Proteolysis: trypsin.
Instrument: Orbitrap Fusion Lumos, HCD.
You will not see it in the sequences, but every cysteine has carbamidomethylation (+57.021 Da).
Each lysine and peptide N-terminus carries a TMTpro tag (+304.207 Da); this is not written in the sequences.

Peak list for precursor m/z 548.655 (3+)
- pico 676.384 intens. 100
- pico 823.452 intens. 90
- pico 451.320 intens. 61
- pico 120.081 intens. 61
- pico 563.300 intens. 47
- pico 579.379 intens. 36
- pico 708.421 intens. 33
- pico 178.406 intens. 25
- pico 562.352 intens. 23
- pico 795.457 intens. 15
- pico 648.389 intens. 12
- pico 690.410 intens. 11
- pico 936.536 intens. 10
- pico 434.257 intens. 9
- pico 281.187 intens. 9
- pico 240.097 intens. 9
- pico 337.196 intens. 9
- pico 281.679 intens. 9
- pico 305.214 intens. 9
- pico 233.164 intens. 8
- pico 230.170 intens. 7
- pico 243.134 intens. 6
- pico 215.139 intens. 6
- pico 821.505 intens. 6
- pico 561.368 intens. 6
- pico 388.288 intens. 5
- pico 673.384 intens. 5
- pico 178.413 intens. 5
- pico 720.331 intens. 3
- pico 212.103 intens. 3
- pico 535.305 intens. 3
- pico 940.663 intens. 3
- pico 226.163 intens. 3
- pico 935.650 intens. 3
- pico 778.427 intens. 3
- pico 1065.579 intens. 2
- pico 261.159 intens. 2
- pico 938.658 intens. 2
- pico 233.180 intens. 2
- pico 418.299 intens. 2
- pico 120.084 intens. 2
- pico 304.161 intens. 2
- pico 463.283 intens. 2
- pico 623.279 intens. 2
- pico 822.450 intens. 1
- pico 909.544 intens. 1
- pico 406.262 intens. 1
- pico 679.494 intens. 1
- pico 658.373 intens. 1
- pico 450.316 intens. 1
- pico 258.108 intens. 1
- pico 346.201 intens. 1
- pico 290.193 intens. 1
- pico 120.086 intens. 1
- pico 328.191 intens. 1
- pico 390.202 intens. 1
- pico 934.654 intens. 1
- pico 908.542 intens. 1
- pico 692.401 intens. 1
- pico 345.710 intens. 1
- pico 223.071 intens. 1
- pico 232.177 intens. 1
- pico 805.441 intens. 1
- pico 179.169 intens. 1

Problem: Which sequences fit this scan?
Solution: EELFIEQK
How sure: very strong, 99%

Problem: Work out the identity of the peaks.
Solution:
  120.081 imm F
  215.139 internal EL-CO
  226.163 y1^2
  233.164 internal LF-CO
  240.097 internal EQ-H2O
  243.134 internal EL
  258.108 internal EQ
  261.159 internal LF
  281.679 y2-NH3^2
  290.193 y2^2
  305.214 whole tag
  345.710 y3-H2O^2
  346.201 y3-NH3^2
  390.202 internal ELF
  406.262 a1
  434.257 b1
  451.320 y1
  535.305 a2
  561.368 y2-H2O
  562.352 y2-NH3
  563.300 b2
  579.379 y2
  648.389 a3
  658.373 b3-H2O
  676.384 b3
  690.410 y3-H2O
  708.421 y3
  795.457 a4
  805.441 b4-H2O
  821.505 y4
  823.452 b4
  908.542 a5
  936.536 b5
  1065.579 b6

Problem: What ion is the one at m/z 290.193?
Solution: For m/z 290.193, the assignment is y2^2: the last 2 residues (QK), charge 2+.